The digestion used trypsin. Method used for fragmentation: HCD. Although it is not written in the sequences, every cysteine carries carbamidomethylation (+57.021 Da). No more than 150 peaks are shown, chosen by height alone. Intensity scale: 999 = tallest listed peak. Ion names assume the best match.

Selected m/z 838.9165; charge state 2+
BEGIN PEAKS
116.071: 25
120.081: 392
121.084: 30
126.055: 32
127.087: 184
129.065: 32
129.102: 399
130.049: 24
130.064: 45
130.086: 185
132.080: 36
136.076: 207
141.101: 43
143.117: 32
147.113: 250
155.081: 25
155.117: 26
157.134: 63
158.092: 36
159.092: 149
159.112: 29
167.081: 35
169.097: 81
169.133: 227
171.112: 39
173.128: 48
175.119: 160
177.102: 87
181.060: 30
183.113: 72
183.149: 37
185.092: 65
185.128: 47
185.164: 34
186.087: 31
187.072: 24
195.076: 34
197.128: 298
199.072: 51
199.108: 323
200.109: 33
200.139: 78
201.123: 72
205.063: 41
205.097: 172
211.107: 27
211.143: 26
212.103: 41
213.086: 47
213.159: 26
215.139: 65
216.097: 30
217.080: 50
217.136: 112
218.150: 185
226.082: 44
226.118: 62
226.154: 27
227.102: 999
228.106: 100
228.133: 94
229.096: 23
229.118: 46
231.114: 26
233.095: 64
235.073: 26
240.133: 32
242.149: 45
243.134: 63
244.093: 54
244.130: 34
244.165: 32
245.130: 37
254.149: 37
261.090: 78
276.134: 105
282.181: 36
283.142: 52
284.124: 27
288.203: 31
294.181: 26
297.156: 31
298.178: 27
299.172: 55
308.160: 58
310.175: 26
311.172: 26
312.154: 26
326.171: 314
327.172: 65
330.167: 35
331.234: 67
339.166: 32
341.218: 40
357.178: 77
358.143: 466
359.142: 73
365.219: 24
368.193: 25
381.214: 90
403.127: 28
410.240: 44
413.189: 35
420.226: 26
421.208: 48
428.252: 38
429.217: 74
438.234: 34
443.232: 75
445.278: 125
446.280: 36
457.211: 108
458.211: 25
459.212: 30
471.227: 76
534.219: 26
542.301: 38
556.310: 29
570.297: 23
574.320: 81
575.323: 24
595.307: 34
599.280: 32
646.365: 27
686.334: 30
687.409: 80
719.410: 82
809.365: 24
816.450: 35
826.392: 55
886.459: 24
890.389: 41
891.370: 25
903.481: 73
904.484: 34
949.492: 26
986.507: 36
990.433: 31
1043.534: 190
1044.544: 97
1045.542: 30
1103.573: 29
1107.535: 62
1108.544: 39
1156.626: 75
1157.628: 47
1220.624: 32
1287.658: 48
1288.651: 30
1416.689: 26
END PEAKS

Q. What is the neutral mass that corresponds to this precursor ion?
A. The value is 1675.818 Da, the product of (m/z − 1.00728) and 2.

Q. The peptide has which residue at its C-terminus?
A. Residue: lysine (K).

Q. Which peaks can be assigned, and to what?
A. 358.143 (internal-PEM), 129.102 (y1-18), 326.171 (b3), 197.128 (b2), 147.113 (y1), 169.133 (a2), 1043.534 (y10-64), 130.086 (y1-17), 218.150 (y2), 445.278 (y4), 457.211 (b4), 1044.544 (y10-64 M+1), 574.320 (y5), 687.409 (y6), 200.139 (y2-18), 357.178 (internal-LEN), 471.227 (internal-PEMI), 443.232 (y8-18^2), 1156.626 (y11-64), 429.217 (a4), 903.481 (y8), 201.123 (y2-17), 331.234 (y3), 327.172 (b3 M+1), 1107.535 (y10), 308.160 (b3-18), 299.172 (internal-NLA), 1287.658 (y12-64), 1157.628 (y11-64 M+1), 1108.544 (y10 M+1), 428.252 (y4-17), 542.301 (a5), 446.280 (y4 M+1), 330.167 (internal-SEL), 816.450 (y7), 904.484 (y8 M+1), 339.166 (internal-LEN-18), 1220.624 (y11), 990.433 (b9), 459.212 (internal-SELE), 1045.542 (y10-64 M+2), 1288.651 (y12-64 M+1), 556.310 (y5-18), 298.178 (a3), 312.154 (internal-SEL-18), 458.211 (b4 M+1), 575.323 (y5 M+1), 886.459 (y8-17), 570.297 (b5)

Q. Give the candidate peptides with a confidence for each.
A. VPEMIGM(ox)SELENLAK
Reliability: 99%

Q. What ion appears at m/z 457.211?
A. That peak, m/z 457.211, is b4: the first 4 residues (VPEM), charge 1+.

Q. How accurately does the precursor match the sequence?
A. That is an error of +1.4 ppm, since the calculated m/z is 838.9153.